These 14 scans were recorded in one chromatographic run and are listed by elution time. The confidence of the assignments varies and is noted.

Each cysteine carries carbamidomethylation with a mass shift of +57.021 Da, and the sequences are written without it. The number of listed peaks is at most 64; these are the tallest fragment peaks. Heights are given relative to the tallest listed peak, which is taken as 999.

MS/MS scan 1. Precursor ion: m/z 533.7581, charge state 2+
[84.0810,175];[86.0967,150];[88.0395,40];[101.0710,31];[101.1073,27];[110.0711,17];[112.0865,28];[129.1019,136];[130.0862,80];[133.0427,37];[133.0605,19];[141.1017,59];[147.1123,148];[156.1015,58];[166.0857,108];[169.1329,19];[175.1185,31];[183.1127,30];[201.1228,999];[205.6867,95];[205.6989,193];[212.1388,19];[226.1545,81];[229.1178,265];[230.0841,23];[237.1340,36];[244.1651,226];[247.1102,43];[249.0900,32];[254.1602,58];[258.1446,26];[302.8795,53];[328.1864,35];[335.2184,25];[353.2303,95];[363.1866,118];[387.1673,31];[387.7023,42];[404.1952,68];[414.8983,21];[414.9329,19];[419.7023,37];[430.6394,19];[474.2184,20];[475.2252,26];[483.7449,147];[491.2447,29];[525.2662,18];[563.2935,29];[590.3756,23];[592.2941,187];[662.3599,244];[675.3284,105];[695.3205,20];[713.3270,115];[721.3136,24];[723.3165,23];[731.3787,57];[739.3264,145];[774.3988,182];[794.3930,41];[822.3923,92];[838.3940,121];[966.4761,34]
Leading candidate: DIVM[+15.9949]TQSQ[+0.9840]K, confident, 98%
Calculated mass: 1065.5012 Da | Explained intensity: 58%
What each peak is: {"84.08": "K-NH3 immonium", "86.10": "L/I immonium", "88.04": "a_1+", "101.07": "Q immonium", "101.11": "K immonium", "129.10": "y_1-H2O+", "130.09": "y_1-NH3+", "147.11": "y_1+", "201.12": "a_2+", "229.12": "b_2+", "247.11": "int VM[+15.9949]", "249.09": "int M[+15.9949]T", "258.14": "y_2-H2O+", "328.19": "b_3+", "363.19": "y_3+", "387.70": "y_7-CH4SO++", "419.70": "y_7++", "474.22": "y_4-NH3+", "475.23": "b_4+", "491.24": "y_4+", "592.29": "y_5+", "675.33": "y_6-CH4SO+", "721.31": "y_6-H2O+", "739.33": "y_6+", "774.40": "y_7-CH4SO+", "838.39": "y_7+"}

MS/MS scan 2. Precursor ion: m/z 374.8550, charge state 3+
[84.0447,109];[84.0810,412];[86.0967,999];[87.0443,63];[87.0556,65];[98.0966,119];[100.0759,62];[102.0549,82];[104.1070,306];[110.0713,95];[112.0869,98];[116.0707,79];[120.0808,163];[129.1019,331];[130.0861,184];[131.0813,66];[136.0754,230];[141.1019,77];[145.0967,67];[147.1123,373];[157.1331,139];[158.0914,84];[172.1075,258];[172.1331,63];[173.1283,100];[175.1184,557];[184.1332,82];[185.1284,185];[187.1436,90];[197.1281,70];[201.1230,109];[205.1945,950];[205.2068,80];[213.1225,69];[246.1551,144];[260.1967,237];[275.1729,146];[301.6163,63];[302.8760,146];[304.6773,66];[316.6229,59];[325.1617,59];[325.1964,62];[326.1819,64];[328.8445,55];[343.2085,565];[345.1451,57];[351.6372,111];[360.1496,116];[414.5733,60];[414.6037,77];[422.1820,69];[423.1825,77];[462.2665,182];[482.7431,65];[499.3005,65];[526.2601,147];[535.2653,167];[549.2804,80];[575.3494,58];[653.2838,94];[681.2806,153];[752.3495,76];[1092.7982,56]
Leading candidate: ASNLESGVPAR plus a sodium ion in place of a proton (+21.982 Da), site not determined, fairly confident, 90%
What each peak is: {"86.10": "L/I immonium", "87.06": "N immonium", "112.09": "R-NH3 immonium", "131.08": "a_2+", "158.09": "y_1-NH3+", "172.11": "y_3++", "175.12": "y_1+", "246.16": "y_2+", "325.20": "y_3-H2O+", "326.18": "y_3-NH3+", "343.21": "y_3+", "482.74": "y_9++", "499.30": "y_5+", "526.26": "y_10++", "653.28": "a_7+", "681.28": "b_7+"}

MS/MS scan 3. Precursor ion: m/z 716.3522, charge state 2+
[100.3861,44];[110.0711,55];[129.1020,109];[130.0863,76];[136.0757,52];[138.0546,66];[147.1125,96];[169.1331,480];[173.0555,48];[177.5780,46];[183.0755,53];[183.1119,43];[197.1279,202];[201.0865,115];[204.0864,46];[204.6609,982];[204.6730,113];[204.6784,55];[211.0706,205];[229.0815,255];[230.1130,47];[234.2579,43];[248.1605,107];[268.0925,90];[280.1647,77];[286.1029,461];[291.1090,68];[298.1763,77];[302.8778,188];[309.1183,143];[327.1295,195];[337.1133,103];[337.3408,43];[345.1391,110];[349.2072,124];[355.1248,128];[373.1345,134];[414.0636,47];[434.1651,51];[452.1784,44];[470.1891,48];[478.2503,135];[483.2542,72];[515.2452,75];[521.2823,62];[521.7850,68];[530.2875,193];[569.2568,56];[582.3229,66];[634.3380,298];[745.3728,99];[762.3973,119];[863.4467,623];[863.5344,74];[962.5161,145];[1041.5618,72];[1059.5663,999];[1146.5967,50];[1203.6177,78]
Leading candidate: [+26.0157]-DSGSPANSTTDLLK, doubtful, 25% / [+26.0157]-DSSGPANSTTDLLK, doubtful, 15%
The peaks leave doubt about the order of one residue pair.
What each peak is (best match): {"129.10": "y_1-H2O+", "130.09": "y_1-NH3+", "147.11": "y_1+", "201.09": "a_2+", "211.07": "b_2-H2O+", "229.08": "b_2+", "268.09": "b_3-H2O+", "286.10": "b_3+", "345.14": "a_4+", "355.12": "b_4-H2O+", "373.13": "b_4+", "452.18": "b_5-H2O+", "470.19": "b_5+", "521.28": "y_10-H2O++", "521.79": "y_10-H2O++ M+1", "530.29": "y_10++", "962.52": "y_9+", "1041.56": "y_10-H2O+", "1059.57": "y_10+", "1146.60": "y_11+", "1203.62": "y_12+"}

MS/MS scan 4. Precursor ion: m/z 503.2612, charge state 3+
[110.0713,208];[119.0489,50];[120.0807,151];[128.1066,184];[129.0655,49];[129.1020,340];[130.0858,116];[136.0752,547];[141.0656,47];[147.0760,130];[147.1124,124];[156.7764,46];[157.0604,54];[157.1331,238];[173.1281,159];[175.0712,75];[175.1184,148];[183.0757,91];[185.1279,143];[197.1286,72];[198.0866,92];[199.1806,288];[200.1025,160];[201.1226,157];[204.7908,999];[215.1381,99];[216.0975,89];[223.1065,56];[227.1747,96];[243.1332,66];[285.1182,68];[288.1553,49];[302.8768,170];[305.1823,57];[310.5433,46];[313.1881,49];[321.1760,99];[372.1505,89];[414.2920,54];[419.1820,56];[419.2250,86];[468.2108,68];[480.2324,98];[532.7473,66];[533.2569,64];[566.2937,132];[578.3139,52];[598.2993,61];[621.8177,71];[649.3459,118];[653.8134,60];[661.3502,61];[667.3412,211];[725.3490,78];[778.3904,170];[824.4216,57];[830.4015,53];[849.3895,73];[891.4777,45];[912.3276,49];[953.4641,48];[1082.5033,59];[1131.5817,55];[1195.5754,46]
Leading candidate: IAQLEEVKQ[+0.9840]SSM[+15.9949]K, confident, 99%
Calculated mass: 1506.7600 Da | Explained intensity: 27% | Protein: ATP synthase peripheral stalk subunit b, mitochondrial (Atp5pb, Q9CQQ7) | Protein's organism: Mus musculus
What each peak is: {"129.10": "y_1-H2O+", "130.09": "y_1-NH3+", "147.11": "y_1+", "157.13": "a_2+", "185.13": "b_2+", "313.19": "b_3+", "468.21": "y_4+", "532.75": "y_9-H2O++", "533.26": "y_5-CH4SO+", "566.29": "y_10-CH4SO++", "598.30": "y_10++", "653.81": "y_11-NH3++", "661.35": "y_6-CH4SO+", "667.34": "b_6-NH3+", "725.35": "y_6+", "824.42": "y_7+", "953.46": "y_8+", "1082.50": "y_9+", "1131.58": "y_10-CH4SO+", "1195.58": "y_10+"}

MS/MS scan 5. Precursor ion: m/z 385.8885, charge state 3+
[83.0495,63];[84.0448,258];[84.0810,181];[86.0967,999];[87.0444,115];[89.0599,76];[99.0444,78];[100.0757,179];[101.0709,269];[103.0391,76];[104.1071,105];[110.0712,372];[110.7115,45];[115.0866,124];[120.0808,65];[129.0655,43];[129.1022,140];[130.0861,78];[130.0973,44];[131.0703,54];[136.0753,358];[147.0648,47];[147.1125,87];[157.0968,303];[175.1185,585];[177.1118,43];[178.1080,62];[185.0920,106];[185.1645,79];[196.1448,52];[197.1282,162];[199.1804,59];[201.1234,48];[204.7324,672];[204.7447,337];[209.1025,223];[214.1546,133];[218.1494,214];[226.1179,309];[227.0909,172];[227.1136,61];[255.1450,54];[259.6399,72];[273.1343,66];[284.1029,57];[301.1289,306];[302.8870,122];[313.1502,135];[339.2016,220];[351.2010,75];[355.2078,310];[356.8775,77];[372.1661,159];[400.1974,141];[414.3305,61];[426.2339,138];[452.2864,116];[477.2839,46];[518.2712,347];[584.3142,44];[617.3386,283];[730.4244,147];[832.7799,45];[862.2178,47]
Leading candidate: SPQLLVYHAK, leaning, 75%
What each peak is: {"84.04": "Q-NH3 immonium", "84.08": "K-NH3 immonium", "86.10": "L/I immonium", "101.07": "Q immonium", "110.07": "H immonium", "129.10": "y_1-H2O+", "130.09": "y_1-NH3+", "136.08": "Y immonium", "147.11": "y_1+", "157.10": "a_2+", "178.11": "y_3++", "185.09": "b_2+", "201.12": "y_2-NH3+", "218.15": "y_2+", "259.64": "y_4++", "313.15": "b_3+", "339.20": "int PQL", "355.21": "y_3+", "356.88": "y_9+++", "372.17": "int YHA", "400.20": "int VYH", "426.23": "b_4+", "452.29": "int PQLL", "518.27": "y_4+", "617.34": "y_5+", "730.42": "y_6+"}

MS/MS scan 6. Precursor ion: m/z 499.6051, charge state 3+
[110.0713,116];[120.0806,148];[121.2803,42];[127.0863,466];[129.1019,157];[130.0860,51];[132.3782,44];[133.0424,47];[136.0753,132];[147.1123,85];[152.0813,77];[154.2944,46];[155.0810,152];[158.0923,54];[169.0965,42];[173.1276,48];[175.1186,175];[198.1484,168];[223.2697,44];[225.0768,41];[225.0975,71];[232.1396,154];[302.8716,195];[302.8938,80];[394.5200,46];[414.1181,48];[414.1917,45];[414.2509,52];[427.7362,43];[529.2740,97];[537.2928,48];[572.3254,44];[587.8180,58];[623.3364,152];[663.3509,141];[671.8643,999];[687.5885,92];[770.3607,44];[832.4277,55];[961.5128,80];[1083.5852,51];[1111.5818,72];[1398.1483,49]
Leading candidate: GPPATAR[+14.0157]FGVPAEGR, fairly confident, 85%
Calculated mass: 1495.7896 Da | Explained intensity: 56% | Protein: Heat shock protein beta-8 (Hspb8, Q9JK92) | Protein's organism: Mus musculus
What each peak is: {"120.08": "F immonium", "127.09": "a_2+", "155.08": "b_2+", "158.09": "y_1-NH3+", "169.10": "int PA", "175.12": "y_1+", "232.14": "y_2+", "529.27": "y_5+", "537.29": "y_10++", "587.82": "y_11++", "623.34": "y_12++", "663.35": "y_13-NH3++", "671.86": "y_13++", "832.43": "y_8+"}

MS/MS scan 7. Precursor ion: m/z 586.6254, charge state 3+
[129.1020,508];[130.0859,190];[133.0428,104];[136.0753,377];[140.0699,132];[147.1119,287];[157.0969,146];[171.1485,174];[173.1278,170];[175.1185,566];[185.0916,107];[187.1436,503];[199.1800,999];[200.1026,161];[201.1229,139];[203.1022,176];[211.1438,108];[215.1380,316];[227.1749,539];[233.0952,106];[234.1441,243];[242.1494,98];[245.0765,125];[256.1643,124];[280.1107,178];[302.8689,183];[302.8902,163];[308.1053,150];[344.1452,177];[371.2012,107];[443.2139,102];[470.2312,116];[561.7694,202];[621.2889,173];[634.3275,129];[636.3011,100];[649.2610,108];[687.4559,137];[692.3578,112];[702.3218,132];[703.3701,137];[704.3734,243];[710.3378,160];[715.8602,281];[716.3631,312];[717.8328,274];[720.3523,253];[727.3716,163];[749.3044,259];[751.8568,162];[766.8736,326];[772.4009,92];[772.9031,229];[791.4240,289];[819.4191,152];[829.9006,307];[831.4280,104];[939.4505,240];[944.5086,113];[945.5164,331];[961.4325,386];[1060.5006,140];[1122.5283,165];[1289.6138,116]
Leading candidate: VGVVDEVVPEDQVHSK and a sodium ion in place of a proton (+21.982 Da), position not fixed by the fragments, fairly confident, 90%
Protein: Enoyl-CoA delta isomerase 1, mitochondrial (Eci1, P42125) | Protein's organism: Mus musculus
What each peak is: {"129.10": "a_2+", "130.09": "y_1-NH3+", "147.11": "y_1+", "157.10": "b_2+", "234.14": "y_2+", "256.16": "b_3+", "371.20": "y_3+", "470.23": "y_8++", "621.29": "b_6+", "636.30": "y_11-NH3++", "692.36": "a_7+", "702.32": "y_12++", "720.35": "b_7+", "751.86": "y_13++", "791.42": "a_8+", "819.42": "b_8+", "829.90": "y_15++", "939.45": "y_8+"}

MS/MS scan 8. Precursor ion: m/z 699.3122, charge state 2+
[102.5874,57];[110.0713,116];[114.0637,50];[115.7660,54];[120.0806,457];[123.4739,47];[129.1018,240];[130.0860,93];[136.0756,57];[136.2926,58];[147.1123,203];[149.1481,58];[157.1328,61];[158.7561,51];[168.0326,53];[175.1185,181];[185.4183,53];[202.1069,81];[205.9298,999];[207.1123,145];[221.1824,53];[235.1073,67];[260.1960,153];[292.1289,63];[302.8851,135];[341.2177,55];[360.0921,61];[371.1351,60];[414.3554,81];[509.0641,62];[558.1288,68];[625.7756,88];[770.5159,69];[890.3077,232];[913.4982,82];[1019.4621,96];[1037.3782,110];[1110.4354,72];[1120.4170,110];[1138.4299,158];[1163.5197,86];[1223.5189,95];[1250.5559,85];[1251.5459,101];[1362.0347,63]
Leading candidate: FSGSGSETDFTLK with a sodium ion in place of a proton (+21.982 Da) (unlocalised), fairly confident, 90%
What each peak is: {"120.08": "F immonium", "129.10": "y_1-H2O+", "130.09": "y_1-NH3+", "147.11": "y_1+", "207.11": "a_2+", "235.11": "b_2+", "260.20": "y_2+", "292.13": "b_3+", "625.78": "y_12++", "890.31": "b_9+", "1019.46": "y_9+", "1037.38": "b_10+", "1110.44": "a_11+", "1120.42": "b_11-H2O+", "1138.43": "b_11+", "1163.52": "y_11+", "1250.56": "y_12+"}

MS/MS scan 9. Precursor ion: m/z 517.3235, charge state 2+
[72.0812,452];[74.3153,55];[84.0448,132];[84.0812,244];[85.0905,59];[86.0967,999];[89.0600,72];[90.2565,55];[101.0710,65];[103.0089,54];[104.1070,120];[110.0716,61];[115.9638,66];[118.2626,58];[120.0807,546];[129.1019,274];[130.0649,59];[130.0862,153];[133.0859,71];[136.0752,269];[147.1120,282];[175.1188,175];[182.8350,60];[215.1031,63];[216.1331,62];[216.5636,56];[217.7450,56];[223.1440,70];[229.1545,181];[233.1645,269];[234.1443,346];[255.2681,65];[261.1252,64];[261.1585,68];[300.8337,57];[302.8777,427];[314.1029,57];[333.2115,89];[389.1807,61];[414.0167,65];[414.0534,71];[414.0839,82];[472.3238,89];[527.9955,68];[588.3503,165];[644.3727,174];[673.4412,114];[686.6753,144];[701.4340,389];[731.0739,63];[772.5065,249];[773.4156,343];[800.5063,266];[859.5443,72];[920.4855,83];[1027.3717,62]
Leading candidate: [+42.0106]-RLIYLVSK, leaning, 75%
What each peak is: {"72.08": "V immonium", "84.08": "K-NH3 immonium", "86.10": "L/I immonium", "129.10": "y_1-H2O+", "130.09": "y_1-NH3+", "136.08": "Y immonium", "147.11": "y_1+", "216.13": "y_2-H2O+", "234.14": "y_2+", "333.21": "y_3+", "588.35": "b_4+", "673.44": "a_5+", "701.43": "b_5+", "772.51": "a_6+", "800.51": "b_6+"}

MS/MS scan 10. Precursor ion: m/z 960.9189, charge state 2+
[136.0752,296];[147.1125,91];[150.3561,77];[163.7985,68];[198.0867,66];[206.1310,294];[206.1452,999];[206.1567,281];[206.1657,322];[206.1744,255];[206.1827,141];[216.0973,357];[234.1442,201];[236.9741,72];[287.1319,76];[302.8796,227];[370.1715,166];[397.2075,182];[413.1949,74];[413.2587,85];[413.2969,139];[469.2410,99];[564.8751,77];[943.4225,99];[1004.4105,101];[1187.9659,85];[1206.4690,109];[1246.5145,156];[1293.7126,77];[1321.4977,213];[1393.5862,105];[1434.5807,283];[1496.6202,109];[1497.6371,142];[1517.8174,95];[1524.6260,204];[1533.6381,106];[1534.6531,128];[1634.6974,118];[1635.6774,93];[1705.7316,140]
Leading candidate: NTATVLDSDGSYFMYSK + a sodium ion in place of a proton (+21.982 Da) (site open), fairly confident, 90%
What each peak is: {"136.08": "Y immonium", "147.11": "y_1+", "198.09": "b_2-H2O+", "216.10": "b_2+", "234.14": "y_2+", "287.13": "b_3+", "370.17": "b_4-H2O+", "397.21": "y_3+", "469.24": "b_5-H2O+", "1206.47": "y_10+", "1246.51": "b_12+", "1321.50": "y_11+", "1393.59": "b_13+", "1434.58": "y_12+", "1496.62": "a_14+", "1524.63": "b_14+", "1533.64": "y_13+", "1534.65": "y_13+ M+1", "1634.70": "y_14+", "1705.73": "y_15+"}

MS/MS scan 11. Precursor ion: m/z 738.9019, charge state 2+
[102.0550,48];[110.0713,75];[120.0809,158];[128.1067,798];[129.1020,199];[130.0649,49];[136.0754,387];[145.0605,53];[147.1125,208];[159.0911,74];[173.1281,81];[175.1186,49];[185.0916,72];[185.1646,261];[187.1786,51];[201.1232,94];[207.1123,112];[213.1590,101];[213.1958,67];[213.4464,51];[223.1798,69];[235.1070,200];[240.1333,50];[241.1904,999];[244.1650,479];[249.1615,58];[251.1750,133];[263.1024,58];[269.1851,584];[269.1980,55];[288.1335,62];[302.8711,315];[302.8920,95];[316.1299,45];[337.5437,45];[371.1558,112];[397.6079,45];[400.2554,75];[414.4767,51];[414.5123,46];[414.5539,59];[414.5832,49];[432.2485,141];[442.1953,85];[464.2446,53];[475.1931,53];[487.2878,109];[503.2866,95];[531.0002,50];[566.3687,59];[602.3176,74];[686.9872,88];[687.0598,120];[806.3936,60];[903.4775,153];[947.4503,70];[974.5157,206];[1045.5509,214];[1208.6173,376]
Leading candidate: [+42.0106]-LIYAASTLDSGVPK, leaning, 70%
What each peak is: {"128.11": "a_1+", "129.10": "y_1-H2O+", "136.08": "Y immonium", "145.06": "int SG", "147.11": "y_1+", "207.11": "int YA-CO", "235.11": "int YA", "241.19": "a_2+", "244.17": "y_2+", "251.18": "b_2-H2O+", "269.19": "b_2+", "400.26": "y_4+", "432.25": "b_3+", "487.29": "y_5+", "503.29": "b_4+", "602.32": "y_6+", "903.48": "y_9+", "974.52": "y_10+", "1045.55": "y_11+", "1208.62": "y_12+"}

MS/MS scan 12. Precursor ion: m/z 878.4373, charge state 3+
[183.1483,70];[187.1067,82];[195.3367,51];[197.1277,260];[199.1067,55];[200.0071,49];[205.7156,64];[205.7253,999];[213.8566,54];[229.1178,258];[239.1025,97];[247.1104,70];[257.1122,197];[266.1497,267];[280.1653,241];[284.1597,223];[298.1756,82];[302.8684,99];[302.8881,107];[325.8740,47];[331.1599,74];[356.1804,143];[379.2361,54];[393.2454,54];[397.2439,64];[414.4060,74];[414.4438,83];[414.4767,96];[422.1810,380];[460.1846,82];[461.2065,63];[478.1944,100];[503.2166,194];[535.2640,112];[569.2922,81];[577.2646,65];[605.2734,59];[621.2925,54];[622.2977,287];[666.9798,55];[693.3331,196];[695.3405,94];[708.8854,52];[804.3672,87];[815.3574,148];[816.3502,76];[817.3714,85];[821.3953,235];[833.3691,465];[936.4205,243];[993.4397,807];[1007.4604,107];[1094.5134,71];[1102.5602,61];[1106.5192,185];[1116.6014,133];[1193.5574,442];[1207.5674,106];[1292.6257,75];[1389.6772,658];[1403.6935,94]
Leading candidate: SDAVMTQTPLSLPVSLGDQASISCR, fairly confident, 90%
Calculated mass: 2632.2837 Da | Explained intensity: 50% | Protein: Immunoglobulin kappa chain variable 1-122 (Igkv1-122, A0A140T8M9) | Protein's organism: Mus musculus
What each peak is: {"266.15": "int PVS-H2O", "280.17": "int PLS-H2O", "284.16": "int PVS", "298.18": "int PLS", "331.16": "int TQT", "397.24": "int SLPV", "422.18": "y_3+", "535.26": "y_4+", "569.29": "int PVSLGD", "605.27": "y_5-NH3+", "622.30": "y_5+", "693.33": "y_6+", "695.34": "y_13++", "804.37": "y_7-NH3+", "816.35": "b_8-H2O+", "821.40": "y_7+", "936.42": "y_8+", "993.44": "y_9+", "1106.52": "y_10+", "1193.56": "y_11+", "1292.63": "y_12+", "1389.68": "y_13+"}

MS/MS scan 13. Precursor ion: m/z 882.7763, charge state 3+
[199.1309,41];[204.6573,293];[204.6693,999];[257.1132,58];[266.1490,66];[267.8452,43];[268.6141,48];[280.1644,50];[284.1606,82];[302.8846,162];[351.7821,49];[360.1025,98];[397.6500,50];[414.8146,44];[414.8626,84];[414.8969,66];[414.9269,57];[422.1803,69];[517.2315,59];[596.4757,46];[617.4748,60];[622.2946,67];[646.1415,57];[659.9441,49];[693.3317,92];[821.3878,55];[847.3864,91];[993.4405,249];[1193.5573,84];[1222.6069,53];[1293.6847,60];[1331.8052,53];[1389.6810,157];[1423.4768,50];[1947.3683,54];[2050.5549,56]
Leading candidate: [+27.9949]-DILM[+15.9949]TQTPLSLPVSLGDQASISCR, tentative, 40%
What each peak is: {"257.11": "b_2+", "266.15": "int PVS-H2O", "284.16": "int PVS", "422.18": "y_3+", "517.23": "b_4+", "622.29": "y_5+", "693.33": "y_6+", "821.39": "y_7+", "847.39": "b_7+", "993.44": "y_9+", "1193.56": "y_11+", "1389.68": "y_13+"}

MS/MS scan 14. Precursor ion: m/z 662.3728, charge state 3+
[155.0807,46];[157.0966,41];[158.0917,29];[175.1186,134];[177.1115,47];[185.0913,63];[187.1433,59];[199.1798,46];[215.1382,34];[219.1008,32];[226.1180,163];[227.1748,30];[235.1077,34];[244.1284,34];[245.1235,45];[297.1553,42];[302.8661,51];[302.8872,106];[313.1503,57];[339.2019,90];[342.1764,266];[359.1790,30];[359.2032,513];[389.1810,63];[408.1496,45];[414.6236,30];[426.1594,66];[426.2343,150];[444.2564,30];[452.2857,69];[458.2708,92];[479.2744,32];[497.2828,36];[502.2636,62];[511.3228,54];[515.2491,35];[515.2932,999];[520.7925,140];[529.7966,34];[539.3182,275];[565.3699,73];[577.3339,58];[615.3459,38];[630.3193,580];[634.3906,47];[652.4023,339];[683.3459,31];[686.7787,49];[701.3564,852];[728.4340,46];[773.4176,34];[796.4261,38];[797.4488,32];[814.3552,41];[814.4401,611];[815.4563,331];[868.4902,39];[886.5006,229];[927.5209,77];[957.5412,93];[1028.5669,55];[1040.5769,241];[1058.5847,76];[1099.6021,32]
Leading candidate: SPQLLIYAATLLADGVPSR, leaning, 75%
What each peak is: {"157.10": "a_2+", "158.09": "y_1-NH3+", "175.12": "y_1+", "185.09": "b_2+", "187.14": "int TL-CO", "199.18": "int LL-CO", "215.14": "int TL", "226.12": "int PQ", "227.17": "int LL", "235.11": "int YA", "244.13": "int AAT", "245.12": "y_2-NH3+", "313.15": "b_3+", "339.20": "int PQL", "342.18": "y_3-NH3+", "359.20": "y_3+", "426.23": "b_4+", "452.29": "int PQLL", "458.27": "y_4+", "497.28": "y_5-H2O+", "511.32": "a_5+", "515.29": "y_5+", "539.32": "b_5+", "565.37": "int PQLLI", "630.32": "y_6+", "634.39": "b_6-H2O+", "652.40": "b_6+", "683.35": "y_7-H2O+", "701.36": "y_7+", "728.43": "int PQLLIY", "796.43": "y_8-H2O+", "797.45": "b_7-H2O+", "814.44": "y_8+", "868.49": "b_8-H2O+", "886.50": "b_8+", "927.52": "y_9+", "957.54": "b_9+", "1028.57": "y_10+", "1040.58": "b_10-H2O+", "1058.58": "b_10+", "1099.60": "y_11+"}

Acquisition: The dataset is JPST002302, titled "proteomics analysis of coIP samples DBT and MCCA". The sample derives from Mus musculus. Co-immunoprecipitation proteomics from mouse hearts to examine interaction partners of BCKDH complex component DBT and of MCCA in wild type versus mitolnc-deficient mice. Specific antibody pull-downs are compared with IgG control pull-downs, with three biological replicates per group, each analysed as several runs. Sample conditions: genotype: wild type; treatment: IgG control pull-down. Protease used: trypsin. Instrument used: Q Exactive. Fragmentation used: HCD.